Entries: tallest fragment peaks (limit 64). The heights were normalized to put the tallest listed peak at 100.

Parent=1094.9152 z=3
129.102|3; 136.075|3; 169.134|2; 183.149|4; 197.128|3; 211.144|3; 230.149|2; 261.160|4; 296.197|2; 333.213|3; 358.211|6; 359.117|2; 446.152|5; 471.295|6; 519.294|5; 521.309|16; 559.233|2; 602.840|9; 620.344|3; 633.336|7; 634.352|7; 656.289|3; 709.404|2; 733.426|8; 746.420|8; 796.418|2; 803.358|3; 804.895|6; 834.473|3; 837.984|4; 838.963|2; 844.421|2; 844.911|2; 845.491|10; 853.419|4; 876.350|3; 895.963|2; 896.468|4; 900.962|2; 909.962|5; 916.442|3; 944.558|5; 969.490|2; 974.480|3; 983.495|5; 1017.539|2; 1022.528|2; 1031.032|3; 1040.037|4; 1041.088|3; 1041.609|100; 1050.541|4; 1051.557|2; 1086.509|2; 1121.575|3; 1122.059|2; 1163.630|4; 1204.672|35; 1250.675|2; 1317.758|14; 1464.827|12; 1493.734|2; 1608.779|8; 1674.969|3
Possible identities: {"LTKQYVTSELSGGEDPIFLYPVVLNWSVK": "secure, 99%"}
Mods: none
Monoisotopic mass: 3281.7224 Da
Mass error: +0.4 ppm
Intensity explained: 86%
Bonds covered: 19 of 28
Residues whose order the peaks leave open: L1-Q4, S8-E9, G12-D15, S27-K29
Fragment annotation:
mz,ion
129.102,y1-H2O
136.075,imm Y
183.149,internal-PI-CO
197.128,b2-H2O
211.144,internal-PI
230.149,internal-TK
261.160,internal-IF
296.197,internal-PVV
333.213,y3
358.211,b6-H2O^2
471.295,b4
519.294,y4
521.309,y9^2
602.840,y10^2
633.336,y5
634.352,b5
709.404,internal-PVVLNW
733.426,b6
746.420,y6
804.895,b15^2
834.473,b7
837.984,y14^2
844.421,b16-H2O^2
844.911,b16-NH3^2
845.491,y7
853.419,b16^2
900.962,b17-H2O^2
909.962,b17^2
944.558,y8
983.495,b18^2
1031.032,b19-H2O^2
1040.037,b19^2
1041.609,y9
1050.541,b9
1051.557,y19-H2O^2
1121.575,b20^2
1163.630,b10
1204.672,y10
1250.675,b11
1317.758,y11
1464.827,y12
1608.779,b15
1674.969,y14

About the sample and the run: Fragmentation type: HCD. Origin: chemical peptide synthesis.